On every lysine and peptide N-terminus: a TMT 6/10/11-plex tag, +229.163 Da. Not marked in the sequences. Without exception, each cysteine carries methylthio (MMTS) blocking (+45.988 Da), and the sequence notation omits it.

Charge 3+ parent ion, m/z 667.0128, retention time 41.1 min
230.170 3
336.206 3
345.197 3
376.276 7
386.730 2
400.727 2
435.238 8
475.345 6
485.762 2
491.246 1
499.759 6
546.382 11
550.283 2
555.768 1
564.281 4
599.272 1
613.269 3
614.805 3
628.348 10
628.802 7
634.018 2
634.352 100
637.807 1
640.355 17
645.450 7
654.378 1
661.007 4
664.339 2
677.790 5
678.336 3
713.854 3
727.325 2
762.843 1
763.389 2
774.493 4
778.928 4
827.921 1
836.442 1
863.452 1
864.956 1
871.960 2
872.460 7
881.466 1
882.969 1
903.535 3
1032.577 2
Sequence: DLGRES[+79.9663]EEEVAVK (confidence 99%)
Modifications: phosphorylation on S6 | Mass error: +4.5 ppm | Bond coverage: 10 of 12 | Specificity: one end was not made by the enzyme | Stretches of unproven order: L2-R4
Labelled peaks:
376.28: y1
475.35: y2
546.38: y3
645.45: y4
774.49: y5
903.54: y6
1032.58: y7
827.92: y12(2+)
345.20: b1
336.21: b4(2+)
400.73: b5(2+)
613.27: b8(2+)
677.79: b9(2+)
727.33: b10(2+)
762.84: b11(2+)
778.93: y12-98(2+)
654.38: b4-17
435.24: b6-98(2+)
499.76: b7-98(2+)
564.28: b8-98(2+)
628.80: b9-98(2+)
678.34: b10-98(2+)
713.85: b11-98(2+)
763.39: b12-98(2+)
634.35: precursor-98(3+)
661.01: precursor-18(3+)
230.17: tag ion

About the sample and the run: The analysed material came from Mus musculus. Sample conditions: strain: C57BL/6J; material: quadriceps muscle; extract: TiO2 phosphopeptide enrichment (acetyl-lysine flow-through); sex: male; mixed groups: young, aged, aged + Corylin, pooled reference. The protein sample was treated with trypsin for digestion. Source instrument: Orbitrap Fusion Lumos.